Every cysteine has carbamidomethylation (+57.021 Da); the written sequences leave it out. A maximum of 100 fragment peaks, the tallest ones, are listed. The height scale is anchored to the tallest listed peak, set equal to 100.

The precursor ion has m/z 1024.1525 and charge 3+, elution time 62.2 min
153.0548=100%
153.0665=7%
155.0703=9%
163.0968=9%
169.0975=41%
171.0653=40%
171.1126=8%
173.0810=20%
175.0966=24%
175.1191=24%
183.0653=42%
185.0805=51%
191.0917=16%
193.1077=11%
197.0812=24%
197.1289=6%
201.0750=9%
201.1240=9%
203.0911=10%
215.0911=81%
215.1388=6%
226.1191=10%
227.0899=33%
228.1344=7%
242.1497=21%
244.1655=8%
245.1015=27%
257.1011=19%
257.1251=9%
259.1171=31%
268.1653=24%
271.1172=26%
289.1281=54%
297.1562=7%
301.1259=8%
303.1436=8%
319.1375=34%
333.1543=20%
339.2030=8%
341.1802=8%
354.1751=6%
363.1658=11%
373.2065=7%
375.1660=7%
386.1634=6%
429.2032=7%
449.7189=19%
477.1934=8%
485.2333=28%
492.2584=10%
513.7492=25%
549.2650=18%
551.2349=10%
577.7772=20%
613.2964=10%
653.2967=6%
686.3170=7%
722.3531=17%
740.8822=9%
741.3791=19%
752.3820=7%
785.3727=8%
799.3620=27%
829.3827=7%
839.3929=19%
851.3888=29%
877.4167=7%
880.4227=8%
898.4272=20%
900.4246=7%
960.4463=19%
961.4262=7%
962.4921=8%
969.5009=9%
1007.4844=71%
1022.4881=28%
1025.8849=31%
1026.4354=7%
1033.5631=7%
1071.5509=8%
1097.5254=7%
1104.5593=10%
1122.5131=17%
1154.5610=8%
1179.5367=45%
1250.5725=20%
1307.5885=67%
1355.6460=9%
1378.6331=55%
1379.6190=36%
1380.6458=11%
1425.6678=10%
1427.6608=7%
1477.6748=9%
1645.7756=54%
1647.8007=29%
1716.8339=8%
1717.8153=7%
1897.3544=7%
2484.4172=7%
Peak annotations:
175.1191  y1 +R
492.2584  y4 +SMV
722.3531  y6 +TE
851.3888  y7 +E
1007.4844  y9 +GV
1122.5131  y10 +D
1179.5367  y11 +G
1250.5725  y12 +A
1307.5885  y13 +G
1378.6331  y14 +A
1645.7756  y17 +PAV
1716.8339  y18 +A
799.3620  b9
898.4272  b10 +V
449.7189  b10^2
485.2333  b11^2 +A
513.7492  b12^2 +G
1097.5254  b13 +A
549.2650  b13^2
1154.5610  b14 +G
577.7772  b14^2
613.2964  b15^2 +A
1425.6678  b17 +EA
880.4227  b10-18
228.1344  VAG internal
242.1497  AAV internal
257.1251  AGAG internal
268.1653  PAV internal
339.2030  APAV internal
ID: [+42.0106]-ADGKGDAAAVAGAGAEAPAVAGAGDGVETESMVR
Certainty: 99%
Alternative assignments: none in contention
Mods: acetylation on the N-terminus
Elemental formula: C125H204N38O50S
Intensity explained: 36%
Bonds covered: 19 of 33
Neutral mass: 3069.436 Da
Residues whose order the peaks leave open: A1-A9, P18-V20, G26-V27, T29-E30, S31-V33

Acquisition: Biological source: Homo sapiens. Pilot test of a modified Multiplexed Inhibitor Bead (MIB) assay, where kinases captured on beads carrying covalently bound inhibitors are released by on-bead trypsin digestion. This dataset holds triplicate runs acquired on three different days to assess the assay's reproducibility. The wider study uses three human cancer cell lines treated with cisplatin and docetaxel. Experimental condition: extract: multiplexed inhibitor bead enrichment, on-bead trypsin digestion; method: Q Exactive LC-MS/MS. The proteins had been digested by trypsin. The peptide ions were fragmented by HCD.